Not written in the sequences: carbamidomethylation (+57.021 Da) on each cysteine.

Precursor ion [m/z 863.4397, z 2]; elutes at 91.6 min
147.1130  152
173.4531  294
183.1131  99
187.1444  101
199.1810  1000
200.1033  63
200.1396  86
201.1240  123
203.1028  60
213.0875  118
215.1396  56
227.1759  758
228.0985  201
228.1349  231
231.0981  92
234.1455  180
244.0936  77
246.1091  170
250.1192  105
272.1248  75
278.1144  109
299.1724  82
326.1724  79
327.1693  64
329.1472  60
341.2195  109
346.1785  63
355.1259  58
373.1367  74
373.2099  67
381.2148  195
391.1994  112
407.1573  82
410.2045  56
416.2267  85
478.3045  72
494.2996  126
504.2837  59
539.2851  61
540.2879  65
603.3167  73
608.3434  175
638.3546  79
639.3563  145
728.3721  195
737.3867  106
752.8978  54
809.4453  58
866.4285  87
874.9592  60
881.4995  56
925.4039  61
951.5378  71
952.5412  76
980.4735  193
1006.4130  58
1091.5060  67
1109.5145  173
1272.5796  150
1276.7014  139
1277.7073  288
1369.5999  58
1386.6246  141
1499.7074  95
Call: IIINYENEENLFSK [secure]
PTMs: none
Mass error: +1.6 ppm
Matched intensity: 57%
Species: Fusobacterium nucleatum
Measured neutral mass: 1724.865 Da
Stretches of unproven order: none
Annotation: y1 +K (147.1130), y2 +S (234.1455), y3 +F (381.2148), y4 +L (494.2996), y5 +N (608.3434), y6 +E (737.3867), y7 +E (866.4285), y8 +N (980.4735), y9 +E (1109.5145), y10 +Y (1272.5796), y11 +N (1386.6246), y12 +I (1499.7074), b2 +II (227.1759), y9-H2O (1091.5060), y11-NH3 (1369.5999), a2 (199.1810), int IN-CO (200.1396), int IN (228.1349), int EN (244.0936), int NY-CO (250.1192), int NY (278.1144), int IIN (341.2195), int ENE-H2O (355.1259), int ENE (373.1367), int INY (391.1994), int NYE (407.1573), int IINY (504.2837)

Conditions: The sample derives from Fusobacterium nucleatum subsp. nucleatum ATCC 23726. Sample details: strain: ATCC 23726; material: cells; genome: NZ_CP028109.1. Proteolysis was carried out with trypsin. Instrument: Orbitrap Fusion, HCD.